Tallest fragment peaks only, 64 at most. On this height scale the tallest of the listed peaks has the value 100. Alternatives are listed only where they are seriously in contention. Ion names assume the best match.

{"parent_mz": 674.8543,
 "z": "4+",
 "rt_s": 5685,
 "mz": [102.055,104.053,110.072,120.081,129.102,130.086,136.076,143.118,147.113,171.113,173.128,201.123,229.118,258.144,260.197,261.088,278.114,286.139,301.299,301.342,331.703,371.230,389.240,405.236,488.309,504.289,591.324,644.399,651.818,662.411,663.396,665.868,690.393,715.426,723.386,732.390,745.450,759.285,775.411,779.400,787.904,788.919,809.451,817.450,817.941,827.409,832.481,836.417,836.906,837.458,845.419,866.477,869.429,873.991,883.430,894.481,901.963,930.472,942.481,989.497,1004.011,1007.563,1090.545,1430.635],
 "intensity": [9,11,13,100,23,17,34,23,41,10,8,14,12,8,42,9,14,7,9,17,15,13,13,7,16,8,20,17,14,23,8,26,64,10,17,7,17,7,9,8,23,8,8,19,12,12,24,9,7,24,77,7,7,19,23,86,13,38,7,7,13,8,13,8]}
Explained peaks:
y1: 147.113
y2: 260.197
y3: 389.240
y4: 488.309
y6: 644.399
y7: 745.450
y8: 832.481
y12++: 665.868
y13++: 723.386
y14++: 787.904
y15++: 845.419
y16++: 901.963
y17++: 930.472
y18++: 1004.011
b2: 201.123
b4: 504.289
b5: 591.324
b6: 690.393
b7: 837.458
b8: 894.481
b9: 1007.563
b15++: 883.430
y1-H2O: 129.102
y1-NH3: 130.086
y3-H2O: 371.230
y14-NH3++: 779.400
y15-H2O++: 836.417
y15-NH3++: 836.906
a2: 173.128
int. GI-CO: 143.118
int. GI: 171.113
int. ID: 229.118
int. TGV: 258.144
int. GID: 286.139
imm(E): 102.055
imm(F): 120.081
Likeliest peptide: SLRFSVFGIDEDERNVSTGVVELK [very high]
PTMs: none
Theoretical neutral mass: 2695.3817 Da
Mass error: +2.4 ppm
Bonds covered: 18 of 23
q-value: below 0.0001
Protein: Synaptotagmin-12 (Syt12, Q920N7)
Location: 234-257
Taxon: Mus musculus
Order taken from the database: S1-L2, R3-F4, E13-N15, G19-V20

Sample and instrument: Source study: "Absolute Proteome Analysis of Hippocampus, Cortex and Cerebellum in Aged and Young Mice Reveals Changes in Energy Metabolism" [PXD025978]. Organism(s): Mus musculus. Sample details: strain: C57BL/10J; extract: SDS lysate, MED FASP LysC and trypsin digest. Proteins were cut into peptides with trypsin. The mass spectrometer used was Q Exactive HF, with HCD as the fragmentation method.